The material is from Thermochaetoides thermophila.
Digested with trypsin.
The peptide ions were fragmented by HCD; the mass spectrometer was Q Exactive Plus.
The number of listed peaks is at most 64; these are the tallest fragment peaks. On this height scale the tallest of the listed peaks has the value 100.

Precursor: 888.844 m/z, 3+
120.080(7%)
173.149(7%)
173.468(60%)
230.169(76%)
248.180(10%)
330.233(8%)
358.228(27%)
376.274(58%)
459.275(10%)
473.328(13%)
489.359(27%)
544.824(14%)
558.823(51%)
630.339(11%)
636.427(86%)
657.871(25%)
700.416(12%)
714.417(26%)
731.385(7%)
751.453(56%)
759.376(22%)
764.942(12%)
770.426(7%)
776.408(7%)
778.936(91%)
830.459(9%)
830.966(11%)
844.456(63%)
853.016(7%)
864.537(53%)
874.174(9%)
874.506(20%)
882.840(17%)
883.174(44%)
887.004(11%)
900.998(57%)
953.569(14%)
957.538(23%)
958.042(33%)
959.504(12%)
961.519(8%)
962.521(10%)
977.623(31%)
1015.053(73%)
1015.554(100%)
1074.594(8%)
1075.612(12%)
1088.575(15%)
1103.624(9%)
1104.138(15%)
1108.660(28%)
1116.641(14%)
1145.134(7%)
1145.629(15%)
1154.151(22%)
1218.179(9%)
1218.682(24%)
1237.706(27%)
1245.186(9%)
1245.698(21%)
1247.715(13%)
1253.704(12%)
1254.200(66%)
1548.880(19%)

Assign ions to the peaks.
376.274: y1+
489.359: y2+
636.427: y3+
751.453: y4+
864.537: y5+
977.623: y6+
1108.660: y7+
1237.706: y8+
1548.880: y11+
953.569: y12++
1103.624: y15++
1154.151: y16++
358.228: b1+
459.275: b2+
630.339: b4+
759.376: b5+
1116.641: b6+
558.823: b6++
657.871: b8++
714.417: b9++
778.936: b10++
844.456: b11++
900.998: b12++
957.538: b13++
1015.053: b14++
1145.134: b16++
1145.629: y16-NH3++
770.426: b10-NH3++
330.233: a1+
731.385: a5+
882.840: prec-H2O+++
883.174: prec-NH3+++
120.080: imm F
230.169: intact tag
958.042: b13++ 13C
1015.554: b14++ 13C

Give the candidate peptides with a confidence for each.
[TMT6plex]-QTGNEK[TMT6plex]PTLEMLLDFLK[TMT6plex]
Posterior probability: 99%

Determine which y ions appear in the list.
y1, y2, y3, y4, y5, y6, y7, y8, y11, y12, y15 and y16.

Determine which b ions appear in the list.
b1, b2, b4, b5, b6, b8, b9, b10, b11, b12, b13, b14 and b16.

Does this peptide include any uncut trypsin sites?
Missed cleavages: none.